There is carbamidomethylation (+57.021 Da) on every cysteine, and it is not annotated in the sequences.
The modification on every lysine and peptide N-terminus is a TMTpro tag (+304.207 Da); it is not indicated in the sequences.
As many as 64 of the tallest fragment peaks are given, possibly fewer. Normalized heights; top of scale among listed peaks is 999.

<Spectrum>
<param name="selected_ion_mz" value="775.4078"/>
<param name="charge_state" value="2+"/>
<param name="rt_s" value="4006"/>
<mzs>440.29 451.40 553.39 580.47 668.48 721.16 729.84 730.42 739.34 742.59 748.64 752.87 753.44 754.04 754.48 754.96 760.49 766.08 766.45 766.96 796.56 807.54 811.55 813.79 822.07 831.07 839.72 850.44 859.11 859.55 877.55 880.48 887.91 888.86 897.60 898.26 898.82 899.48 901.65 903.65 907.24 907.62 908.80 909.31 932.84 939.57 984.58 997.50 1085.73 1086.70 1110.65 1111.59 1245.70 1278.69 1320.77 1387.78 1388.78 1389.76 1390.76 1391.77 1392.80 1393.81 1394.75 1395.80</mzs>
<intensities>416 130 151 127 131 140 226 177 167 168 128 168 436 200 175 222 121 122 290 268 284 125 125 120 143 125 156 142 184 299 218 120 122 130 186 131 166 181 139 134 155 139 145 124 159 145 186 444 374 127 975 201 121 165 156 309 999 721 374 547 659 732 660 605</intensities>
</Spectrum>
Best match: CTSTGWIPAPR
ID confidence: almost certain
Modified residues: only the fixed ones
Chemical formula: C62[13C]7H109N17[15N]2O19S
Theoretical neutral mass: 1548.8043 Da
Share of listed intensity explained: 26%
Backbone bonds with an ion: 8 of 10
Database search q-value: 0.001
Measured neutral mass: 1548.801 Da
Annotated peaks: y4 (440.29), y5 (553.39), y6 (739.34), b4 (754.48), prec-H2O^2+ (766.45), y7 (796.56), b5 (811.55), y8 (897.60), y9 (984.58), b6 (997.50), y10 (1085.73), y10 isotope (1086.70), b7 (1110.65), b7 isotope (1111.59), b9 (1278.69)

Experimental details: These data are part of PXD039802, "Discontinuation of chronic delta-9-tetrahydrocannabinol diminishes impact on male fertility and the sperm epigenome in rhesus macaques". Species sampled: Macaca mulatta. Conditions of this sample: run type: fraction series; material: seminal fluid; mixed conditions: pre-THC, moderate THC, heavy THC and post-discontinuation samples plus pooled reference. Cleaved with trypsin. What were the spectra measured on? Orbitrap Fusion. Fragment tolerance: 0.5 m/z.